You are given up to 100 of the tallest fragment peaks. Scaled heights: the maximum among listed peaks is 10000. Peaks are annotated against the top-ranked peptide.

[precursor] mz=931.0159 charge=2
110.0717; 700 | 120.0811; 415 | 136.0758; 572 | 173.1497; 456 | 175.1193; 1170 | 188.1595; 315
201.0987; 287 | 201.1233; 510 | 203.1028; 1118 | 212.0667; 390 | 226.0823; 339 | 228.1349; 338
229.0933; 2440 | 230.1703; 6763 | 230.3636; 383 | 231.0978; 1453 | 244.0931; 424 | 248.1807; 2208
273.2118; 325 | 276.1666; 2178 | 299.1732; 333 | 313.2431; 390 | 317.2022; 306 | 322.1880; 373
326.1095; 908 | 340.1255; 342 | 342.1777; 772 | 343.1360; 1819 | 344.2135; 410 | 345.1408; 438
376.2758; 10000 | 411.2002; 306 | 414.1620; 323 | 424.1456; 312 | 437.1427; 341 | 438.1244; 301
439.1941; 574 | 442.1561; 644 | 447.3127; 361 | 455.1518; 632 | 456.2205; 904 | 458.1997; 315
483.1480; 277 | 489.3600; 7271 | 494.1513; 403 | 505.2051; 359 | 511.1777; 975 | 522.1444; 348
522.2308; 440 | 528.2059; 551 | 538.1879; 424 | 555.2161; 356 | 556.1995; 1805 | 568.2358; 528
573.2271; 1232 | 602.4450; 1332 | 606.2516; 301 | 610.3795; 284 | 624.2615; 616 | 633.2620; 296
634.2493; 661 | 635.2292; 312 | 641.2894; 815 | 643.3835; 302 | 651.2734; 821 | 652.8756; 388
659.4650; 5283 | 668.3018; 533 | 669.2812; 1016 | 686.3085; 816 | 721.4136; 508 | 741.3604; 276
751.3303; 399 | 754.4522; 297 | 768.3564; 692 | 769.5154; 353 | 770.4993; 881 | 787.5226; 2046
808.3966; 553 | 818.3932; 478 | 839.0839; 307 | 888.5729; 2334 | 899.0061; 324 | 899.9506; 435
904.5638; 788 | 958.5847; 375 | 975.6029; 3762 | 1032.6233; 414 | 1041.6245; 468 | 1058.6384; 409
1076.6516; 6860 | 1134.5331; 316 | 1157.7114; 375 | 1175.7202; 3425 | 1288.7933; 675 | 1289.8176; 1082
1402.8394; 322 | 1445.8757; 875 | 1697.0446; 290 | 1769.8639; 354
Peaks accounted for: 376.2758 is y1 +K[+229.1629], 489.3600 is y2 +I, 602.4450 is y3 +I, 659.4650 is y4 +G, 787.5226 is y5 +Q, 888.5729 is y6 +T, 975.6029 is y7 +S, 1076.6516 is y8 +T, 1175.7202 is y9 +V, 1288.7933 is y10 +L, 1402.8394 is y11 +N, 231.0978 is b2 +TE, 345.1408 is b3 +N, 573.2271 is b5 +NN, 686.3085 is b6 +L, 770.4993 is y5-NH3, 958.5847 is y7-NH3, 1058.6384 is y8-H2O, 1157.7114 is y9-H2O, 442.1561 is b4-NH3, 555.2161 is b5-H2O, 556.1995 is b5-NH3, 668.3018 is b6-H2O, 669.2812 is b6-NH3, 768.3564 is b7-NH3, 203.1028 is a2, 201.0987 is NN-CO internal, 201.1233 is VT internal, 226.0823 is EN-H2O internal, 228.1349 is NL internal, 229.0933 is NN internal, 244.0931 is EN internal, 299.1732 is QGI internal, 342.1777 is NNL internal, 343.1360 is NNN internal, 456.2205 is NNNL internal, 230.1703 is whole tag
Rank 1: TENNNLVTSTQGIIK[+229.1629] (0.99)
Elemental formula: C76[13C]4H138N21[15N]O28
Theoretical neutral mass: 1860.0155 Da
Precursor error: +0.9 ppm
Protein match: NAD-specific glutamate dehydrogenase (gluD, Q99VD0)
Protein positions: 2-16
Organism: Staphylococcus aureus
Order not shown by the fragments: T1-E2

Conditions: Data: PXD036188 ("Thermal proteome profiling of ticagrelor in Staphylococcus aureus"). Organism(s): Staphylococcus aureus. Sample conditions: tmt mix: ticagrelor doses and temperatures (2D thermal proteome profiling). The enzyme used for digestion was trypsin. Run on Q Exactive.